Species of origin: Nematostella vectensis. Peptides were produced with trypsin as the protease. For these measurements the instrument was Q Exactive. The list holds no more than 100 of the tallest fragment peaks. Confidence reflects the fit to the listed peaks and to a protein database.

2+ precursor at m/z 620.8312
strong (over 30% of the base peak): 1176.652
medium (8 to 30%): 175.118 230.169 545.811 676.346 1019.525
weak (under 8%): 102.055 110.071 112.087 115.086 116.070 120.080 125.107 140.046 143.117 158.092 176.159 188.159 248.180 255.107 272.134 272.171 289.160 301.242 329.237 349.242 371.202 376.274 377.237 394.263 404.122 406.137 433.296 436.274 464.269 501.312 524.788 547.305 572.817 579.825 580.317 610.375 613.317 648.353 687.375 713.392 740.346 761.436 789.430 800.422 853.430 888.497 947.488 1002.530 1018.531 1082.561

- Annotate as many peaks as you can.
  y1 (175.118) | y2 (289.160) | y4 (501.312) | b1 (377.237) | b2 (464.269) | b4 (740.346) | b5 (853.430) | y1-NH3 (158.092) | y2-NH3 (272.134) | y3-NH3 (371.202) | y6-CH4SO (713.392) | y7-CH4SO (800.422) | b3-CH4SO (547.305) | b4-CH4SO (676.346) | b5-CH4SO (789.430) | b6-CH4SO (888.497) | a1 (349.242) | a2 (436.274) | immonium E (102.055) | immonium R-NH3 (112.087) | immonium F (120.080) | cleaved tag (230.169)

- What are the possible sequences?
  [TMT6plex]-FSM[Oxidation]EIVNR
Confidence in the match: 99%

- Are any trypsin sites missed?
  Missed cleavages: none.